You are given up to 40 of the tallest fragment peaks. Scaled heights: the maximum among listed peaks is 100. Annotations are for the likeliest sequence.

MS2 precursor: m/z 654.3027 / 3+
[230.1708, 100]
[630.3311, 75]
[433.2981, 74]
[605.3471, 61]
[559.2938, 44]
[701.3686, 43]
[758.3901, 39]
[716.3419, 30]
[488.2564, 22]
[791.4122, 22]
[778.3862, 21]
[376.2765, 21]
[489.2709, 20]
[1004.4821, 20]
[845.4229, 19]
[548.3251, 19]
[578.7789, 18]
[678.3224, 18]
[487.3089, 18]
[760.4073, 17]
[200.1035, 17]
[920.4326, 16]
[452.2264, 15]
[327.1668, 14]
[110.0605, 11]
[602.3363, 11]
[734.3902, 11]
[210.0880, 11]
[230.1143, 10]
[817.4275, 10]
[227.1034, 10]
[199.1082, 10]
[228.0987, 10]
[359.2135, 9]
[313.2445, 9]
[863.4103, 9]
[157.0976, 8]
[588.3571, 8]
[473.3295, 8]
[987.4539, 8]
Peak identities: 376.2765 [y1] | 433.2981 [y2] | 548.3251 [y3] | 605.3471 [y4] | 734.3902 [y5] | 791.4122 [y6] | 359.2135 [b1] | 488.2564 [b2] | 559.2938 [b3] | 630.3311 [b4] | 701.3686 [b5] | 758.3901 [b6] | 845.4229 [b7] | 602.3363 [a4] | 817.4275 [a7] | 200.1035 [int AAG] | 230.1708 [tag ion]
ID: (tmt)-EEAAAGSGS(ph)TGEGDGK(tmt) 70%; or (tmt)-EEAAAGSGST(ph)GEGDGK(tmt) 25%
Protein match: 26S proteasome non-ATPase regulatory subunit 3 (Psmd3, P14685) | Residues: 37-52 | Precursor neutral mass: 1959.886 Da

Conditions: The sample originates from Mus musculus.